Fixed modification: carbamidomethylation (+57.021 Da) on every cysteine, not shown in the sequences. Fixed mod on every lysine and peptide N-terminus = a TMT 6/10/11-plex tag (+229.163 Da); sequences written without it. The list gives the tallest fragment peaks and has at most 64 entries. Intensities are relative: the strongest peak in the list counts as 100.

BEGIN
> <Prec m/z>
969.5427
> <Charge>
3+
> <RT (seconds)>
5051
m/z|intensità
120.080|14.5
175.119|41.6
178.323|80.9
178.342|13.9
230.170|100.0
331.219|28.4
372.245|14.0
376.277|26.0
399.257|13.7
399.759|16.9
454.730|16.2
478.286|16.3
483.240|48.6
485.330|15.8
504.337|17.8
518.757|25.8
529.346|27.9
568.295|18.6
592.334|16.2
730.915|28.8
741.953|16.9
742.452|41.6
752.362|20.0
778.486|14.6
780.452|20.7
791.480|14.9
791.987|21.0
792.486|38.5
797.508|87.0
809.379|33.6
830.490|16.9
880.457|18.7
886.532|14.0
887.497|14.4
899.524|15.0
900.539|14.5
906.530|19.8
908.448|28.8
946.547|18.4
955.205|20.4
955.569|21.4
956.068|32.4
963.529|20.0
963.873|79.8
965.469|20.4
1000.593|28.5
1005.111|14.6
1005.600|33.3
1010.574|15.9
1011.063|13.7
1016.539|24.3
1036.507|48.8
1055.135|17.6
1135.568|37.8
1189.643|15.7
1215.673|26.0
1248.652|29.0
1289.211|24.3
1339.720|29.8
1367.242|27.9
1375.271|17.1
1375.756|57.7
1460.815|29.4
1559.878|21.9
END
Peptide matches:
1. TFNCGVGAVLVVSKEQTEQILR 99%
Modifications: only the fixed ones; Elemental formula: C122[13C]8H218N32[15N]2O38S; Theoretical neutral mass: 2905.6101 Da; Cleavages seen: 16 of 21; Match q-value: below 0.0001; Taxon: Homo sapiens
Ion assignments:
120.080: imm(F)
175.119: y1
230.170: whole tag
331.219: b1
399.257: internal LVVS
478.286: b2
529.346: y4
592.334: b3
730.915: y10++
752.362: b4
780.452: y11++
809.379: b5
880.457: a6
886.532: y13++
887.497: y7
908.448: b6
963.529: prec-H2O+++
963.873: prec-NH3+++
965.469: b7
1010.574: b15++
1016.539: y8
1036.507: b8
1135.568: b9
1189.643: b18++
1248.652: b10
1460.815: y10
1559.878: y11

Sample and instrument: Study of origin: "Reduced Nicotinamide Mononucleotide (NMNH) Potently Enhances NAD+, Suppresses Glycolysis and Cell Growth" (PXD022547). Source species: Homo sapiens. The sample: material: cultured cells. Digestion of the proteins employed trypsin. Instrument and fragmentation method: Orbitrap Fusion Lumos, HCD.